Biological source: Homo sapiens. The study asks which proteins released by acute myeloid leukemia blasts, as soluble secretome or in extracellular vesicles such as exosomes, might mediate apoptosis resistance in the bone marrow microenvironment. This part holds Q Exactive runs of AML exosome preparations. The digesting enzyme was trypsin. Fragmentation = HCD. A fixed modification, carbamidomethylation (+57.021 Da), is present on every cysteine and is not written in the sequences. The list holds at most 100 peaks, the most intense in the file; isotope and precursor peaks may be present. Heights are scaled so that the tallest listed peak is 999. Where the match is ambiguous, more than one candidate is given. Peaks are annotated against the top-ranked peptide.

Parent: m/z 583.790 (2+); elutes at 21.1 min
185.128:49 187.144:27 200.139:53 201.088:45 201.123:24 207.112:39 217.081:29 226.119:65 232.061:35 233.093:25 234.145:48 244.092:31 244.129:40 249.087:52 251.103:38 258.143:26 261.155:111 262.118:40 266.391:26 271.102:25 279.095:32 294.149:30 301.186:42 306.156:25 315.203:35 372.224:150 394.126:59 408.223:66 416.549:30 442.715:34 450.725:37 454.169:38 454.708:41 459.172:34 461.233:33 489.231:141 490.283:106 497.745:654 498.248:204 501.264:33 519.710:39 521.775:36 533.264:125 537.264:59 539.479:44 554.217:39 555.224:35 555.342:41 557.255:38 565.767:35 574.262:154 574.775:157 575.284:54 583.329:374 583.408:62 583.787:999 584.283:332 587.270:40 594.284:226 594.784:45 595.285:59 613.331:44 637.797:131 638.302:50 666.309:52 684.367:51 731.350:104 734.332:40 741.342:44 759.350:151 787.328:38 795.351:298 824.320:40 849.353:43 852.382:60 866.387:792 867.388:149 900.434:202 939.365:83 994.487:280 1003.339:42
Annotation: 261.155: y2 +NK | 408.223: y3 +F | 537.264: y4 +E | 666.309: y5 +E | 795.351: y6 +E | 866.387: y7 +A | 994.487: y8 +K | 497.745: y8²⁺ | 533.264: y9²⁺ +A | 301.186: b3 +TAK | 372.224: b4 +A | 501.264: b5 +E | 759.350: b7 +EE | 244.129: y2-NH3 | 849.353: y7-NH3 | 489.231: y8-NH3²⁺ | 741.342: b7-H2O | 583.787: prec²⁺ | 200.139: AK internal | 201.088: AE internal | 262.118: FN internal | 459.172: AEEE internal | 498.248: y8²⁺ 13C | 867.388: y7 13C
Candidate: TAKAEEEFNK (99%)
Matched intensity: 55% | Protein's organism: Homo sapiens | Neutral mass: 1165.565 Da | Order not fixed by the main ion series: N9-K10